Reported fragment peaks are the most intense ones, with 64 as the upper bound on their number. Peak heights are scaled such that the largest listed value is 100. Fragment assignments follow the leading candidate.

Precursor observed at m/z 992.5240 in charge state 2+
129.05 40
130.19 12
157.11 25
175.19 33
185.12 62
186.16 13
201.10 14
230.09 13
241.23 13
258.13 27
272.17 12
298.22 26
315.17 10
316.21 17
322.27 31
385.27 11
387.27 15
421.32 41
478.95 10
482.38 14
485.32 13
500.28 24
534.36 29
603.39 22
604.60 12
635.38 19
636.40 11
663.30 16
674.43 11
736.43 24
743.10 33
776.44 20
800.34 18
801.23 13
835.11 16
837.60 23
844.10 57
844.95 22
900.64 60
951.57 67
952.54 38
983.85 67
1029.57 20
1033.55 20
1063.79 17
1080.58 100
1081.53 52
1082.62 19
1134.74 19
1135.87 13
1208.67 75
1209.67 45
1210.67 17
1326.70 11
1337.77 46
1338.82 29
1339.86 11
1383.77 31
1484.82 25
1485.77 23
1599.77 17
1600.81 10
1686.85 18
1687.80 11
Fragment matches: y1 = 175.19 | y2 = 322.27 | y3 = 421.32 | y4 = 534.36 | y5 = 635.38 | y6 = 736.43 | y7 = 837.60 | y8 = 951.57 | y9 = 1080.58 | y10 = 1208.67 | y11 = 1337.77 | y12 = 1484.82 | y12++ = 743.10 | y13 = 1599.77 | y13++ = 800.34 | y14 = 1686.85 | y14++ = 844.10 | y15++ = 900.64 | b2 = 185.12 | b3 = 298.22 | b4 = 385.27 | b5 = 500.28 | b7 = 776.44 | b9 = 1033.55 | y14-H2O++ = 835.11 | b5-H2O = 482.38 | a2 or y1-H2O = 157.11 | p-H2O++ = 983.85 | y8 13C = 952.54 | y9 13C = 1081.53 | y10 13C = 1209.67 | y11 13C = 1338.82 | y12 13C = 1485.77 | y13 13C = 1600.81 | y14 13C = 1687.80
Leading candidate: LALSDFEKENTTTIVFR
Probability: 0.99
PTMs: none
Molecular formula: C89H142N22O29
Calculated monoisotopic mass: 1983.0313 Da
Precursor mass error: +1.1 ppm
Intensity explained: 72%
Backbone bonds with an ion: 15 of 16
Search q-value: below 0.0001
Precursor neutral mass: 1983.033 Da

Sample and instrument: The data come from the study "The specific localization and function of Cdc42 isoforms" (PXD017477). The sample was prepared from Homo sapiens. Conditions of this sample: strain: HEK; material: cell lysate; extract: GFP-Trap immunoprecipitation, on-bead trypsin/LysC digest; time: 2 days after transfection. The sample was digested using trypsin. Spectra were recorded on Orbitrap Fusion using HCD fragmentation. Fragments were measured at unit resolution, so match them within 0.5 m/z.